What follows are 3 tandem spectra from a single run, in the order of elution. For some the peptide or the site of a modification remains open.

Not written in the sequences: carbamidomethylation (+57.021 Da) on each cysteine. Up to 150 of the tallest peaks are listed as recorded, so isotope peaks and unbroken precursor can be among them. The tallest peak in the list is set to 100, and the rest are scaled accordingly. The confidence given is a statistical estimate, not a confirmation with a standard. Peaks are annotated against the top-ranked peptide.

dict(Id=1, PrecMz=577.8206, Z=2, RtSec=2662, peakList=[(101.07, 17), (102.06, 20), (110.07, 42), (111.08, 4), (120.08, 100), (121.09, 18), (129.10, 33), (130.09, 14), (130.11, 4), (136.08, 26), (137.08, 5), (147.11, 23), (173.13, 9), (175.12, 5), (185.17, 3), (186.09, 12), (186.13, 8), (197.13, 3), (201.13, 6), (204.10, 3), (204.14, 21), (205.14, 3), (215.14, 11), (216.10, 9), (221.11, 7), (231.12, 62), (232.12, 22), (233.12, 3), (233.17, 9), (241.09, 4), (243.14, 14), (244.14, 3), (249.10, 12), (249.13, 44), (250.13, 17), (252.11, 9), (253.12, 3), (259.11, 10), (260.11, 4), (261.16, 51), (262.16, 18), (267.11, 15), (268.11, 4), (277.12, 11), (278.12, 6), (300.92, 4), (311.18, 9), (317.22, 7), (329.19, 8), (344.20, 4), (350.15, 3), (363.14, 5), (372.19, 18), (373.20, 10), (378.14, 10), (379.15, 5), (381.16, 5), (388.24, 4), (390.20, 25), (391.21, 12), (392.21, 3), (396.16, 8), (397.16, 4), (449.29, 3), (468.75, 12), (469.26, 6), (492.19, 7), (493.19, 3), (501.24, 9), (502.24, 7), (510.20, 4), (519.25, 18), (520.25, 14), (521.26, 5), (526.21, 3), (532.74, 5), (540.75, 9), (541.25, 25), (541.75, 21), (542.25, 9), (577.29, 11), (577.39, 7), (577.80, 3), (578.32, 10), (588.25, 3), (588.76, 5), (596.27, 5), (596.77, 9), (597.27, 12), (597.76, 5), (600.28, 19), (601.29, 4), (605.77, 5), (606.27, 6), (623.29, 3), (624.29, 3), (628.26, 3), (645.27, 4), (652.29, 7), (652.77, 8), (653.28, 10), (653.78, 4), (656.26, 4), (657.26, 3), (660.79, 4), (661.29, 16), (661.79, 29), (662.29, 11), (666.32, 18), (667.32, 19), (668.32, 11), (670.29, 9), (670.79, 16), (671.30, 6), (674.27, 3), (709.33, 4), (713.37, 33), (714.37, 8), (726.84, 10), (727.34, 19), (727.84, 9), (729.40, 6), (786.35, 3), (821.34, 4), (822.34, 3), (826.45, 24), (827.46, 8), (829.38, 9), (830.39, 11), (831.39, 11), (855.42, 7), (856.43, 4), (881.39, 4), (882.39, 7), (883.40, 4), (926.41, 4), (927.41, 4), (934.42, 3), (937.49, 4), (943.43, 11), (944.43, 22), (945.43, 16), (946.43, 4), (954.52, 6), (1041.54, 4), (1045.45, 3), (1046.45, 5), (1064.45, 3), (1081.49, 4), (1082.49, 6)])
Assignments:
175.12 → y1
388.24 → y3
600.28 → y5
713.37 → y6
826.45 → y7
954.52 → y8
1041.54 → y9
201.13 → b2
329.19 → b3
937.49 → y8-NH3
468.75 → y8-H2O²⁺
311.18 → b3-H2O
173.13 → a2
101.07 → imm Q
469.26 → y8-H2O²⁺+i
601.29 → y5+i
714.37 → y6+i
827.46 → y7+i
Possible identities:
#1 LSQLID[-18.0106]DVNR, probability 20%
#2 LSQLIDD[-18.0106]VNR, probability 20%
The doubt is over which residue is modified.

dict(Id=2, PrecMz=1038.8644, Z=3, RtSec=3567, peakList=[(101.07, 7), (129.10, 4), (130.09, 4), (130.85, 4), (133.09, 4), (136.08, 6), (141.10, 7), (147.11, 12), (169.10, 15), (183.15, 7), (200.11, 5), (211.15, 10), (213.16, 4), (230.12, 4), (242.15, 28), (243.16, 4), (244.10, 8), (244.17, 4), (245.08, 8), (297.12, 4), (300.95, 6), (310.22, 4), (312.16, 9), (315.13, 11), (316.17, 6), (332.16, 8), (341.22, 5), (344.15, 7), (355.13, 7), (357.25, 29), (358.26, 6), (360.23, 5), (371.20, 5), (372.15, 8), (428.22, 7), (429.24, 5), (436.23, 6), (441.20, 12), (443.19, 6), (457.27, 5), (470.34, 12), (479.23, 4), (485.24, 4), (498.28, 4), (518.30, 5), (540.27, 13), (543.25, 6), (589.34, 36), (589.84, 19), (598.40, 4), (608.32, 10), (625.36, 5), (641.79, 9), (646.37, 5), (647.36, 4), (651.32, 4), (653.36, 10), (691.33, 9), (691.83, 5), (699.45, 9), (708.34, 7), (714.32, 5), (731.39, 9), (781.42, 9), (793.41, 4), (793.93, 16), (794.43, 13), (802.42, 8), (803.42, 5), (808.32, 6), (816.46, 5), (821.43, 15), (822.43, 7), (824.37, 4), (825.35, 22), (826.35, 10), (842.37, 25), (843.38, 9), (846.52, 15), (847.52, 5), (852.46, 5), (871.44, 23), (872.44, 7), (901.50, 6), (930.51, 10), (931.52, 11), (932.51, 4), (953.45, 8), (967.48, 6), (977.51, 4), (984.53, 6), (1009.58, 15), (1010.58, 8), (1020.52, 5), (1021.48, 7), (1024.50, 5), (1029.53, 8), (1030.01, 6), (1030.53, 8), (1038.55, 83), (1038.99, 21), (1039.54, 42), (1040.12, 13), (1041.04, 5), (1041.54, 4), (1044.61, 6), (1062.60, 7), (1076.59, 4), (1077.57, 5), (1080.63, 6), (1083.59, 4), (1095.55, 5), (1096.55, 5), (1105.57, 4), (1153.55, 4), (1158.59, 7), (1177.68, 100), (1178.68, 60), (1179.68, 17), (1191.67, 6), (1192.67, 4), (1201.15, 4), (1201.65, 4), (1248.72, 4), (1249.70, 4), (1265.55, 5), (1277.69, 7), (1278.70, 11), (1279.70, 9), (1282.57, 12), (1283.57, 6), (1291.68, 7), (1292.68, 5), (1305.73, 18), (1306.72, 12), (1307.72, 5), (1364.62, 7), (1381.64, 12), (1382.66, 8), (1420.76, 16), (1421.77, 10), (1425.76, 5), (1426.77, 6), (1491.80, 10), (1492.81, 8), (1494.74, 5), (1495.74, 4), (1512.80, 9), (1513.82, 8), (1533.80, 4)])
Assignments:
147.11 → y1
357.25 → y3
470.34 → y4
598.40 → y5
699.45 → y6
846.52 → y7
1009.58 → y8
1177.68 → y10
589.34 → y10²⁺
1248.72 → y11
1305.73 → y12
1420.76 → y13
1491.80 → y14
543.25 → b5
714.32 → b7
842.37 → b8
1282.57 → b12
1381.64 → b13
129.10 → y1-H2O
130.09 → y1-NH3
341.22 → y6-H2O²⁺
1029.53 → y19-H2O²⁺
824.37 → b8-H2O
825.35 → b8-NH3
1265.55 → b12-NH3
1364.62 → b13-NH3
141.10 → internal-AP-CO
169.10 → internal-AP
183.15 → internal-LP-CO
200.11 → internal-QA
211.15 → internal-LP
213.16 → internal-VI
230.12 → internal-TQ
242.15 → internal-IQ
244.10 → internal-NE
245.08 → internal-DE
312.16 → internal-PVD
315.13 → internal-QAD
332.16 → internal-PAY
344.15 → internal-VDE
372.15 → internal-QADG
428.22 → internal-IQAD
441.20 → internal-PVDE
479.23 → internal-PAYF
540.27 → internal-PVDEV
653.36 → internal-PVDEVI
708.34 → internal-PAYFTQ
101.07 → imm Q
136.08 → imm Y
243.16 → internal-IQ+i
358.26 → y3+i
589.84 → y10²⁺+i
826.35 → b8-NH3+i
843.38 → b8+i
847.52 → y7+i
1010.58 → y8+i
1178.68 → y10+i
1179.68 → y10+2i
1283.57 → b12+i
1306.72 → y12+i
1307.72 → y12+2i
1421.77 → y13+i
1492.81 → y14+i
Possible identities:
#1 IADNEGNQPVDEVIQADGAPAYFTQLPIK selected as M+1, probability 90%
#2 IADNEGNQPVDEVIQ[+0.9840]ADGAPAYFTQLPIK, probability 10%
Either deamidation, or the instrument picked a heavier isotope.
Monoisotopic mass: 3112.5353 Da

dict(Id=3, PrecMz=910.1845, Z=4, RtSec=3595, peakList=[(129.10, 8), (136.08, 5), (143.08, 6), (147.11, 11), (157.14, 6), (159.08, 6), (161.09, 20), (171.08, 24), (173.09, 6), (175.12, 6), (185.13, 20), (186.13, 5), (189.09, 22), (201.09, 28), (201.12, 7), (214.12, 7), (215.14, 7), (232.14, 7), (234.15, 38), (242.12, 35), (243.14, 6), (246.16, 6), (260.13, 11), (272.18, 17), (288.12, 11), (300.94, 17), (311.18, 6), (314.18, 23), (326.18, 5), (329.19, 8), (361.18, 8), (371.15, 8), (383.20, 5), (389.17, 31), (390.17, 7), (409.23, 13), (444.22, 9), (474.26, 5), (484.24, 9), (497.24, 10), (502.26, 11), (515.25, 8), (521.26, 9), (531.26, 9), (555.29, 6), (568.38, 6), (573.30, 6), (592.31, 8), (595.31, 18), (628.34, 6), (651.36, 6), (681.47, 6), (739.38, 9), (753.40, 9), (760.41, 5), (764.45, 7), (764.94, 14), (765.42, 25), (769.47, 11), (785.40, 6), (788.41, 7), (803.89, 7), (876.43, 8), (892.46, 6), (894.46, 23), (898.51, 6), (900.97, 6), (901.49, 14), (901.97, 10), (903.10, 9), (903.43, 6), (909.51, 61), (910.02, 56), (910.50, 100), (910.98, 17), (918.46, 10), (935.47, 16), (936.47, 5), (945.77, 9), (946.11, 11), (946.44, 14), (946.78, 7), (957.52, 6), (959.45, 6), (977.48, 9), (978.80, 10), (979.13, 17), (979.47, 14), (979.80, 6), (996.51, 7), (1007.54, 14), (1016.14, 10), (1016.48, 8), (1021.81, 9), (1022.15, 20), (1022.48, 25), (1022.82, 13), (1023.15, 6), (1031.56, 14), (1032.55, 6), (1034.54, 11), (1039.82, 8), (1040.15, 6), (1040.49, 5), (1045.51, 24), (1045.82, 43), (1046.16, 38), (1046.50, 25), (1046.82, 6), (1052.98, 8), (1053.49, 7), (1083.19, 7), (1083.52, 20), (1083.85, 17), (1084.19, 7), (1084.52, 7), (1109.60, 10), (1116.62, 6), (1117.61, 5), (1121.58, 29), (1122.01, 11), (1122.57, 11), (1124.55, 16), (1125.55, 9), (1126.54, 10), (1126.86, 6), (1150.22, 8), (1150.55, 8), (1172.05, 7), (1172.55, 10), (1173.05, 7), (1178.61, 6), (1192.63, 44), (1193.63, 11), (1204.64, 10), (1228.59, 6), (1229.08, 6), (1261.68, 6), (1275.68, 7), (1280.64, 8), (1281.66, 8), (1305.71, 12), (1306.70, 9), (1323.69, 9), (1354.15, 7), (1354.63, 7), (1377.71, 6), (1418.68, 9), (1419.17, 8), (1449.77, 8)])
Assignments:
147.11 → y1
234.15 → y2
521.26 → y5
592.31 → y6
739.38 → y7
876.43 → y8
977.48 → y9
1124.55 → y10
1280.64 → y12
1052.98 → y19²⁺
1172.05 → y21²⁺
1228.59 → y22²⁺
945.77 → y25³⁺
978.80 → y26³⁺
1021.81 → y27³⁺
1083.19 → y29³⁺
189.09 → b2
260.13 → b3
389.17 → b4
502.26 → b5
573.30 → b6
129.10 → y1-H2O
171.08 → b2-H2O
242.12 → b3-H2O
484.24 → b5-H2O
555.29 → b6-H2O
161.09 → a2
361.18 → a4
474.26 → a5
288.12 → internal-SAE
314.18 → internal-AEL
136.08 → imm Y
390.17 → b4+i
946.11 → y25³⁺+i
946.44 → y25³⁺+2i
946.78 → y25³⁺+3i
979.13 → y26³⁺+i
979.47 → y26³⁺+2i
979.80 → y26³⁺+3i
1022.15 → y27³⁺+i
1083.52 → y29³⁺+i
1083.85 → y29³⁺+2i
1084.19 → y29³⁺+3i
1125.55 → y10+i
1172.55 → y21²⁺+i
1173.05 → y21²⁺+2i
Possible identities:
#1 TSAELAEVESYLTHSTSFNCQGVFTHFATADSK selected as M+2, probability 90%
Monoisotopic mass: 3634.6522 Da

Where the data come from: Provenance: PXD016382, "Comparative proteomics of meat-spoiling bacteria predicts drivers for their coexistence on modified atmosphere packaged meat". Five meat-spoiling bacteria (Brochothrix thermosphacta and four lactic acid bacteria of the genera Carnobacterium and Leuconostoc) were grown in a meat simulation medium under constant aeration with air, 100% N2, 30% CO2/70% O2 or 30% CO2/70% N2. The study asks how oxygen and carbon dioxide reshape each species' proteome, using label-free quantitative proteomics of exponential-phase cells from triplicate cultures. Cells lysed in 8 M urea by bead beating, reduced (DTT), alkylated (chloroacetamide), trypsin digested, desalted; nanoLC C18 50 min gradient on Q Exactive HF-X, DDA, HCD, positive mode, label-free quantification. Conditions of this sample: material: bacterial cells; medium: meat simulation medium; time: exponential growth phase. Proteolysis was carried out with trypsin. Measured on Q Exactive HF-X (HCD).